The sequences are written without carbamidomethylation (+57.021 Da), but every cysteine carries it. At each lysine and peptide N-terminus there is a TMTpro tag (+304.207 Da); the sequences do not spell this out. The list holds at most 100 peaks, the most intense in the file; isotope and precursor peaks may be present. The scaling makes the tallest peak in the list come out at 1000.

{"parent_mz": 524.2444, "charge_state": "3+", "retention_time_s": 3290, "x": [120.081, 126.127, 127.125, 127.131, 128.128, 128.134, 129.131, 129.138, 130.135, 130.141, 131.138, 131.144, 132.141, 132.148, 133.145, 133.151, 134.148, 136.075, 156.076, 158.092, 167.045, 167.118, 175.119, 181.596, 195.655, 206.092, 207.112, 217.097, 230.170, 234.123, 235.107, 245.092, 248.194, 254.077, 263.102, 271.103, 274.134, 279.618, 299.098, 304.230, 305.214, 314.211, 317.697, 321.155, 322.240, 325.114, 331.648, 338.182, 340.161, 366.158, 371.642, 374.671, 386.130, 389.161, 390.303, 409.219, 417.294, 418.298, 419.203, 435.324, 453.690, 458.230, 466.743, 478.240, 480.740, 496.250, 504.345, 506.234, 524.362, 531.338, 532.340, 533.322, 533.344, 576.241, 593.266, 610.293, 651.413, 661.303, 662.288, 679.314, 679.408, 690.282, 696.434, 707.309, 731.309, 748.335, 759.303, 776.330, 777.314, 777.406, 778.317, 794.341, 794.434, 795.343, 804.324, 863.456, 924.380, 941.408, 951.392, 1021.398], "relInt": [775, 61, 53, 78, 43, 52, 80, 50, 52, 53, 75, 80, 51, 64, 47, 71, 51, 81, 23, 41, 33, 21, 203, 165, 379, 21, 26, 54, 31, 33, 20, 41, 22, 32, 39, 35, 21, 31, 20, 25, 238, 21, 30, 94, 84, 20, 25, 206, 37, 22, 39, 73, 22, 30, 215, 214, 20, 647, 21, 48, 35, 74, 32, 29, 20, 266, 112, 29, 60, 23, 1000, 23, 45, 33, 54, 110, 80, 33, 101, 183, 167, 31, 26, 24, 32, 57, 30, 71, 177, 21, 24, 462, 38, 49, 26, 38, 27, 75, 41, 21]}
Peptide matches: {"INFDS[Phospho]NSAYR": "99%"}
Modified residues: phosphorylation on S5; Error: -2.3 ppm; Bond coverage: 9 of 9; Protein: Succinate--CoA ligase [ADP-forming] subunit beta, mitochondrial (Sucla2, Q9Z2I9); Position in protein: 275-284; Stretches of unproven order: none
Ion assignments:
ion	m/z
y1	175.119
y2	338.182
y3	409.219
y4	496.250
y5	610.293
b1	418.298
b2	532.340
b3	679.408
b4	794.434
y1-NH3	158.092
y2-NH3	321.155
y4-H2O	478.240
y5-NH3	593.266
y6-H3PO4	679.314
y6-H3PO4^2	340.161
y7-H3PO4	794.341
y8-H3PO4	941.408
b4-NH3	777.406
b5-H3PO4	863.456
a1	390.303
a2	504.345
a3	651.413
internal-AY-CO	207.112
internal-AY	235.107
internal-FD	263.102
imm F	120.081
imm Y	136.075
cleaved tag	305.214
tag reporter	126.127
tag reporter	127.125
tag reporter	127.131
tag reporter	128.128
tag reporter	128.134
tag reporter	129.131
tag reporter	129.138
tag reporter	130.135
tag reporter	130.141
tag reporter	131.138
tag reporter	131.144
tag reporter	132.141
tag reporter	132.148
tag reporter	133.145
tag reporter	133.151
tag reporter	134.148
b2 13C	533.344
y7-H3PO4 13C	795.343

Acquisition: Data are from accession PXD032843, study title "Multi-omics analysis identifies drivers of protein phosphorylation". Sample source (organism): Mus musculus. The sample: strain: Collaborative Cross strains (mixed in multiplex); material: heart; treatment: fasted 6 hours; extract: Fe-NTA phosphopeptide enrichment; multiplexed samples: male and female mice of 58 Collaborative Cross strains plus pooled reference. Proteolysis was carried out with trypsin. Fragmentation mode: HCD.